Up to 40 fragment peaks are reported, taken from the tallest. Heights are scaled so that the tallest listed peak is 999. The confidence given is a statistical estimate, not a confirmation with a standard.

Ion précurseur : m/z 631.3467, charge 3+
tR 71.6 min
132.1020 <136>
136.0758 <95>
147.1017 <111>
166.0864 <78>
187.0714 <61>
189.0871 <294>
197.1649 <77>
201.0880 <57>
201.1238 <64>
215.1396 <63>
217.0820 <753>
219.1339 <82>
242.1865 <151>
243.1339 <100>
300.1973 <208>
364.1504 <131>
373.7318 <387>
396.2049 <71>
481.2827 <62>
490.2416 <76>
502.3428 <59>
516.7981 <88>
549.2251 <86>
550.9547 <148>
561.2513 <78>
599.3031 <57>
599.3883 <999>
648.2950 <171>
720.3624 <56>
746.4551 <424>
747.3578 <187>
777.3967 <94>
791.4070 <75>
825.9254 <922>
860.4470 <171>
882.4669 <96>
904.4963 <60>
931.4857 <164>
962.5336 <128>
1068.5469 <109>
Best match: KLPSVEGLHAIVVSDRDG
Reliability: 99%
PTMs: none
Molecular formula: C82H138N24O27
Calculated mass: 1891.0163 Da
Error: +1.0 ppm
Bonds covered: 9 of 17
Species: Homo sapiens
Observed mass: 1891.018 Da
Assignments: 242.1865: b2 | 481.2827: b9(2+) | 516.7981: b10(2+) | 549.2251: y5 | 550.9547: y16(3+) | 648.2950: y6 | 747.3578: y7 | 777.3967: y15(2+) | 825.9254: y16(2+) | 860.4470: y8 | 882.4669: y17(2+) | 931.4857: y9 | 1068.5469: y10

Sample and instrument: Species: Homo sapiens. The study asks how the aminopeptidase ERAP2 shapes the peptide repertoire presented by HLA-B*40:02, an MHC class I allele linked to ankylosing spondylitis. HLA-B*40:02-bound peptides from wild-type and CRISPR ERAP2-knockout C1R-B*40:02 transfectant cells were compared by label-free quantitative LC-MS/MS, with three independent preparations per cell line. Experimental condition: strain: HMy2.C1R transfected with HLA-B*40:02; material: B lymphoblastoid cells; extract: HLA class I-bound peptides (W6/32 immunoaffinity, acid elution). The analysis was done without digesting the sample with a protease. For these measurements the instrument was Q Exactive and fragmentation was done by HCD.